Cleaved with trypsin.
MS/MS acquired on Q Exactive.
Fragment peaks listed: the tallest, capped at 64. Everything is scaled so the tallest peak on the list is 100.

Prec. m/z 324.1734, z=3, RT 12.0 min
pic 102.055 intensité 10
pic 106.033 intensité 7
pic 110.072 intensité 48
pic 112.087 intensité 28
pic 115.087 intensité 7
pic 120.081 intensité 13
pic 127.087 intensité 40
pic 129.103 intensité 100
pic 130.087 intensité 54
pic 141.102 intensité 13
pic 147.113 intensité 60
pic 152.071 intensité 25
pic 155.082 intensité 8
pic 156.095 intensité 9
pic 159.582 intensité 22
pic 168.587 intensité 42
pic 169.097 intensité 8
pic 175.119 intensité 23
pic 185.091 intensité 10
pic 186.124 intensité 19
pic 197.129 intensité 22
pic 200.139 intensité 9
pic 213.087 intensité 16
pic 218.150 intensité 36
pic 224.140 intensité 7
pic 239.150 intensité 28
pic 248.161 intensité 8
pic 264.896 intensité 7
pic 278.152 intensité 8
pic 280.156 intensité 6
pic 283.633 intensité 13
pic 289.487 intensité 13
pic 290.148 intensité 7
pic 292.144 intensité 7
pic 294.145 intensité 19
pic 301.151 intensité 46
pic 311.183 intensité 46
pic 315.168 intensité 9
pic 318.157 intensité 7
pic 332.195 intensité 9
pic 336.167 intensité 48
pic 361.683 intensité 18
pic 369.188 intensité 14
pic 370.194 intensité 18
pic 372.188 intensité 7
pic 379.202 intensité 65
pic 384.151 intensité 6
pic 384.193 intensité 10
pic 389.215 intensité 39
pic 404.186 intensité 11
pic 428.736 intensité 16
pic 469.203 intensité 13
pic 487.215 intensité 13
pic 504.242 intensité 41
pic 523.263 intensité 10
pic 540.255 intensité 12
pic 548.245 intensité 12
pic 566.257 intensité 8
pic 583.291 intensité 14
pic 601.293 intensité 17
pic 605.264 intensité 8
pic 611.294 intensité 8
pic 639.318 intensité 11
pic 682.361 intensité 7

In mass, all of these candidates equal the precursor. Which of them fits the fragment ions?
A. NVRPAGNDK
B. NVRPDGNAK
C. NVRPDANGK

B
b and y ions matched in the spectrum: 6 for A, 10 for B and 8 for C.

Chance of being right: 0.99
Marked peaks: 112.09 -> R-17 immonium, 129.10 -> y1-18, 130.09 -> y1-17, 147.11 -> y1, 186.12 -> a2, 200.14 -> y2-18, 218.15 -> y2, 292.14 -> y6-18^2+, 301.15 -> y6^2+, 315.17 -> y3-17, 332.20 -> y3, 369.19 -> internal RPD, 370.19 -> y7-18^2+, 372.19 -> y4-17, 379.20 -> y7^2+, 384.15 -> internal PDGN, 389.22 -> y4, 428.74 -> y8^2+, 487.22 -> y5-17, 504.24 -> y5, 601.29 -> y6, 639.32 -> b6